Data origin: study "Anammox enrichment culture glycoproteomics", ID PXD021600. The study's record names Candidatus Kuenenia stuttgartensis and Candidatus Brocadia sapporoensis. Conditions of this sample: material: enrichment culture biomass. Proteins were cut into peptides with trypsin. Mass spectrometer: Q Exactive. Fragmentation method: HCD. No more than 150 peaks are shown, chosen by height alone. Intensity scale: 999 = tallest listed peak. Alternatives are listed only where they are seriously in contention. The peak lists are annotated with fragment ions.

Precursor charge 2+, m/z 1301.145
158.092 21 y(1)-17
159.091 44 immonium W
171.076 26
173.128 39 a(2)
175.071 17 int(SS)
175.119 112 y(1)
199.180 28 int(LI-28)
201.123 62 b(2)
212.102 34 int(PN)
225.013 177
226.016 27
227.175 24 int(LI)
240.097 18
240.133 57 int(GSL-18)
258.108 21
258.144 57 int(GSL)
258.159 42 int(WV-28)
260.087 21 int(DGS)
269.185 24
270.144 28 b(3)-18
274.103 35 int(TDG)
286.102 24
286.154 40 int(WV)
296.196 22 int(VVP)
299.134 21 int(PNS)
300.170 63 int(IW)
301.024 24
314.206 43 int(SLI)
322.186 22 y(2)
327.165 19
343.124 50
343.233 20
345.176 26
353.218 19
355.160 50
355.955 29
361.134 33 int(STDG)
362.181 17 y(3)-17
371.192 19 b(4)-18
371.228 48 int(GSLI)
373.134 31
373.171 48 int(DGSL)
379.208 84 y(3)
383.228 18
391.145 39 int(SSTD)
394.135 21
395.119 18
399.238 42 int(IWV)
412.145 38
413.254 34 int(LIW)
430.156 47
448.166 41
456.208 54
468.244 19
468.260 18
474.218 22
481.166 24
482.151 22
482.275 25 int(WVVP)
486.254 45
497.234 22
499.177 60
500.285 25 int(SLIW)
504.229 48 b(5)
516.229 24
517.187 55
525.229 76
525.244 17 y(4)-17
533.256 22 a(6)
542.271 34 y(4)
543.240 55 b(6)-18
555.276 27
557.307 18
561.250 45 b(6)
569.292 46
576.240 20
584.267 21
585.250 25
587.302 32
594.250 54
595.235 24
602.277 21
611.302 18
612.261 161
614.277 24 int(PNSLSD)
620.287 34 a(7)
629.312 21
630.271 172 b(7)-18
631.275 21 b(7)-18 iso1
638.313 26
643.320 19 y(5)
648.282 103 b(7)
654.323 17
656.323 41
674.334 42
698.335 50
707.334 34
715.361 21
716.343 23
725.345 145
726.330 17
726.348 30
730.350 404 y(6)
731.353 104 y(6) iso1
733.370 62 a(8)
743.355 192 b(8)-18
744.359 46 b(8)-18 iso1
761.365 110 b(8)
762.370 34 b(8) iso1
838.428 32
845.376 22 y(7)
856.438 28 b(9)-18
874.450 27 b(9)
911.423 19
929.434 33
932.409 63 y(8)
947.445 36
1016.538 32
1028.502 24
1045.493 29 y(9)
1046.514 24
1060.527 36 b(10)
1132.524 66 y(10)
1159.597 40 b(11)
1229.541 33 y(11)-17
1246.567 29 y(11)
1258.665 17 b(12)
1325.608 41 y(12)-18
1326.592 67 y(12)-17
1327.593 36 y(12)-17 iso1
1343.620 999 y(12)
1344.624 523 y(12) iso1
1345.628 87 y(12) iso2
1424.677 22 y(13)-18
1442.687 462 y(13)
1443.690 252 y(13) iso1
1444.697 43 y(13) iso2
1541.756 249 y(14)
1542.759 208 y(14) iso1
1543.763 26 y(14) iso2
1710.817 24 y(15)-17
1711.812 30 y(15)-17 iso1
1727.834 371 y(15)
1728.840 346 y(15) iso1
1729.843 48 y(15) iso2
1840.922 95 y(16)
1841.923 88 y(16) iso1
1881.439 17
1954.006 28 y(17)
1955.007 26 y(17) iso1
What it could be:
* ISSTDGSLIWVVPNSLSDSTYGFR (secure)
Molecular formula: C116H177N29O39 | Intensity explained: 75% | Backbone bonds with an ion: 20 of 23 | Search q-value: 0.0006 | Source protein: S-layer protein (KsCSTR_09970, A0A6G7GLF5) | Protein's organism: Kuenenia stuttgartiensis | Observed mass: 2600.275 Da